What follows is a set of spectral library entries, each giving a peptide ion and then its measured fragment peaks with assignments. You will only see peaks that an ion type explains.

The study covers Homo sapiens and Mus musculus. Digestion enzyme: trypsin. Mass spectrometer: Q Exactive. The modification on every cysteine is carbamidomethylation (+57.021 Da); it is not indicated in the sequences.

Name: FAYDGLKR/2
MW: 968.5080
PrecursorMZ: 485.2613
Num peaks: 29
84.081 39 imm K-NH3
86.097 50 imm L/I
112.087 14 imm R-NH3
120.081 999 imm F
136.075 350 imm Y
175.119 146 y1
191.118 518 a2
207.113 56 internal AY-CO
219.112 283 b2
235.107 13 internal AY
237.163 23 y4²⁺
251.102 22 internal YD-CO
279.097 28 internal YD
294.677 36 y5²⁺
303.213 34 y2
336.119 15 internal YDG
367.202 27 y6-H2O²⁺
376.208 223 y6²⁺
411.727 190 y7²⁺
416.299 11 y3
456.293 19 y4-NH3
473.319 321 y4
476.255 12 prec-H2O²⁺
570.331 11 y5-H2O
571.318 16 y5-NH3
588.345 256 y5
734.378 15 y6-NH3
751.408 454 y6
822.445 154 y7
Reliability: very strong, 99%

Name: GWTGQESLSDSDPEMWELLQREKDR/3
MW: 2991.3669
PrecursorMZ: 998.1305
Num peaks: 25
216.113 59 a2
242.151 27 internal LQ
244.108 194 b2
287.134 69 internal TGQ
345.156 67 b3
384.163 39 b4-H2O
416.177 32 internal TGQE
593.831 29 y9²⁺
659.284 37 b6
752.390 68 y11²⁺
865.438 999 y13²⁺
922.960 45 y14²⁺
966.471 229 y15²⁺
992.134 35 prec-H2O³⁺
1023.983 137 y16²⁺
1067.496 529 y17²⁺
1124.039 195 y18²⁺
1158.555 53 y19-H2O²⁺
1167.554 414 y19²⁺
1223.073 59 y20-H2O²⁺
1232.085 385 y20²⁺
1287.591 47 y21-NH3²⁺
1296.093 43 y21²⁺
1324.624 300 y22²⁺
1375.136 46 y23²⁺
Reliability: very strong, 99%